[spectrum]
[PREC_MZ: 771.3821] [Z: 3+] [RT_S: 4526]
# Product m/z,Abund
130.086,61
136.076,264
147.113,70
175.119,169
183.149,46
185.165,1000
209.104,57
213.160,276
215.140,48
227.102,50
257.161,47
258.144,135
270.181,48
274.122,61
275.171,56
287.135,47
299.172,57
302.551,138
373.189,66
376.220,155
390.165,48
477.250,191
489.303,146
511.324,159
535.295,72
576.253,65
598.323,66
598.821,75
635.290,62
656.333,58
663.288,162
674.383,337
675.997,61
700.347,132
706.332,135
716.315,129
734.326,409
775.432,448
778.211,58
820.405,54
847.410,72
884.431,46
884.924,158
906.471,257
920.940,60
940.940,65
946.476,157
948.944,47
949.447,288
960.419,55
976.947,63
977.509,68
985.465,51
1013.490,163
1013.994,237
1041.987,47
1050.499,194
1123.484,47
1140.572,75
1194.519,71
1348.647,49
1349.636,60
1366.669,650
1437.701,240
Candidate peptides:
  VLGTFGYHAPEYAMTGQLTQK (98%)
Formula: C105H158N26O31S | Monoisotopic mass: 2311.1307 Da | Share of listed intensity explained: 58% | Observed mass: 2311.124 Da | Order not fixed by the main ion series: V1-L2, T4-H8, P10-E11, G16-Q17
Peak identities: y1-NH3 (130.09), Y immonium (136.08), y1 (147.11), a2 (185.17), internal HA (209.10), b2 (213.16), internal LT (215.14), internal PE (227.10), y2-H2O (257.16), y2-NH3 (258.14), b3 (270.18), y2 (275.17), internal TGQ (287.14), internal GQL (299.17), y3 (376.22), internal PEY (390.17), y4 (489.30), y6 (674.38), y7 (775.43), y8 (906.47), b9 (946.48), y9 (977.51), y19-NH3++ (1041.99), y19++ (1050.50), y10 (1140.57), y12-H2O (1348.65), y12-NH3 (1349.64), y12 (1366.67), y13 (1437.70)

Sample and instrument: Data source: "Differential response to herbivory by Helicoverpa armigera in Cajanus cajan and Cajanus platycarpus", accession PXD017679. Derived from Cajanus cajan. Recorded for this sample: material: leaf. enzyme=trypsin. Instrument | Q Exactive HF.